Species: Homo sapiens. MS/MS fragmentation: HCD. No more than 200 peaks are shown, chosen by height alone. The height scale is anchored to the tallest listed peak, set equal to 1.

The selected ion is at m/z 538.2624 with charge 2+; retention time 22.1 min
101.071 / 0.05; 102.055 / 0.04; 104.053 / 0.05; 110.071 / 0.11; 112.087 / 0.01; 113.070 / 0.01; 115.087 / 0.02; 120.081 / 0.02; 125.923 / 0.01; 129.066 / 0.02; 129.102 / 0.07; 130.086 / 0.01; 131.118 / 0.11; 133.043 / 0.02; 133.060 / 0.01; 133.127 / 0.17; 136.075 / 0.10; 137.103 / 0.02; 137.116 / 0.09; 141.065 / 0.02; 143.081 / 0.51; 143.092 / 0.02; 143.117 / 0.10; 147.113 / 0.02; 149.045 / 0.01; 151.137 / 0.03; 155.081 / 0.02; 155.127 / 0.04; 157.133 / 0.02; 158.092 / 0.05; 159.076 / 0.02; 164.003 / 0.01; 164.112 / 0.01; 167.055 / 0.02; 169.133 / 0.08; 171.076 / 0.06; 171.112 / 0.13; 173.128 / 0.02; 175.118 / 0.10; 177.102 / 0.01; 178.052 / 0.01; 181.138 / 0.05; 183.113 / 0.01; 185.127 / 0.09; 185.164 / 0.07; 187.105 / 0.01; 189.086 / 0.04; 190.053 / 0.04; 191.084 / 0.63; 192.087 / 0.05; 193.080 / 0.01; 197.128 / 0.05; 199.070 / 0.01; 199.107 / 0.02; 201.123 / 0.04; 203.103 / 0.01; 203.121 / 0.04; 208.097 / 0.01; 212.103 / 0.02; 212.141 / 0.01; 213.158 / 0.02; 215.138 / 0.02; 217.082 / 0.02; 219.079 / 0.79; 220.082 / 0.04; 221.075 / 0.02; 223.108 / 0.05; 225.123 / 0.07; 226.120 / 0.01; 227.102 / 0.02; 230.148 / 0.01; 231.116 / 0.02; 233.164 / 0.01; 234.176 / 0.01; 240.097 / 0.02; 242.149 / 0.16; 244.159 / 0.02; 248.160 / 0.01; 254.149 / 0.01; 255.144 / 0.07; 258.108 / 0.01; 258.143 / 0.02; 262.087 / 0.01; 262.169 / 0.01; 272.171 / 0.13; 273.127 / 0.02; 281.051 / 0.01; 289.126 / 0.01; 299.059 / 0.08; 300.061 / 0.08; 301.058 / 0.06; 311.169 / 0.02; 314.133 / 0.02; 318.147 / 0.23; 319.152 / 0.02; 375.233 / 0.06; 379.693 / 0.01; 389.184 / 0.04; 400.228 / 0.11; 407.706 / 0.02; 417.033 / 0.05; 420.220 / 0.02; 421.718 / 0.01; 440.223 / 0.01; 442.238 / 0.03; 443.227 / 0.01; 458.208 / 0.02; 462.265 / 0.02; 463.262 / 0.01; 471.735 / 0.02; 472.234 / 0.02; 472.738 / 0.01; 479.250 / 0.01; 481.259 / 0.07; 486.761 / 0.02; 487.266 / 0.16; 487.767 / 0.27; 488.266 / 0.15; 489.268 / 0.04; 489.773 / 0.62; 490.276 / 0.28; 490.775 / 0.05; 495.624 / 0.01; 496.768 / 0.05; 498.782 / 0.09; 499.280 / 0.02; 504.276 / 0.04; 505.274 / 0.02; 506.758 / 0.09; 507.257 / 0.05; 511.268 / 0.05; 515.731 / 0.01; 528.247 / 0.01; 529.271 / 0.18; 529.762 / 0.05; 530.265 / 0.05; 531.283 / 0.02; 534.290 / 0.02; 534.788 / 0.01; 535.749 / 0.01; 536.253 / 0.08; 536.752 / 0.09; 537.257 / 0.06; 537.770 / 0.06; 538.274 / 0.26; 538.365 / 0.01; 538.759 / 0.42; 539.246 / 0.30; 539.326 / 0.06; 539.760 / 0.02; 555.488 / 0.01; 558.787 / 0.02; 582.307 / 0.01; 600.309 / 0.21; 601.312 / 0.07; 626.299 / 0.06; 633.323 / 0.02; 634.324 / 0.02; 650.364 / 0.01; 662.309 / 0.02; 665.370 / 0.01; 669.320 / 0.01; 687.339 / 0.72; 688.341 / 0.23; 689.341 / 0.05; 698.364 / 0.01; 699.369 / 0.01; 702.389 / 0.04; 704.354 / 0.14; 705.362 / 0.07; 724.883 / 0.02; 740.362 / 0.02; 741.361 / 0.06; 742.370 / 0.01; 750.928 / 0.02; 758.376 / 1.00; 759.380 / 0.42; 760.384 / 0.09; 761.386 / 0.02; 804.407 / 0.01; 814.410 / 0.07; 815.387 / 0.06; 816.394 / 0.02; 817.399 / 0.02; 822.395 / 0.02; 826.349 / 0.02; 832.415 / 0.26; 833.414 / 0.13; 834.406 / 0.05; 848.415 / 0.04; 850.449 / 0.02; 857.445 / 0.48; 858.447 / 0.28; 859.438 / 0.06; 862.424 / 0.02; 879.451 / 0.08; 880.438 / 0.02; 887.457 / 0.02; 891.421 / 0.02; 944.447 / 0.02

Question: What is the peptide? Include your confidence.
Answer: SMVASAEQPR
Match probability: 99%

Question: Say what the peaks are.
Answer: 101.071 immonium Q | 102.055 immonium E | 104.053 immonium M | 112.087 immonium R-NH3 | 141.065 internal AS-H2O | 143.117 internal VA-CO | 158.092 y1-NH3 | 159.076 internal AS | 171.112 internal VA | 175.118 y1 | 191.084 a2 | 192.087 a2 isotope | 203.121 internal MV-CO | 219.079 b2 | 220.082 b2 isotope | 226.120 internal QP | 231.116 internal MV | 240.097 internal EQ-H2O | 255.144 y2-NH3 | 258.108 internal EQ | 258.143 internal VAS | 272.171 y2 | 318.147 b3 | 319.152 b3 isotope | 379.693 y7++ | 389.184 b4 | 400.228 y3 | 420.220 y8-H2O++ | 458.208 b5-H2O | 529.271 y4 | 600.309 y5 | 601.312 y5 isotope | 687.339 y6 | 688.341 y6 isotope | 689.341 y6 2nd isotope | 740.362 y7-H2O | 758.376 y7 | 759.380 y7 isotope | 760.384 y7 2nd isotope | 761.386 y7 3rd isotope | 857.445 y8 | 858.447 y8 isotope

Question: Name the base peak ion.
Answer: That peak, m/z 758.376, is y7: the last 7 residues (ASAEQPR), charge 1+.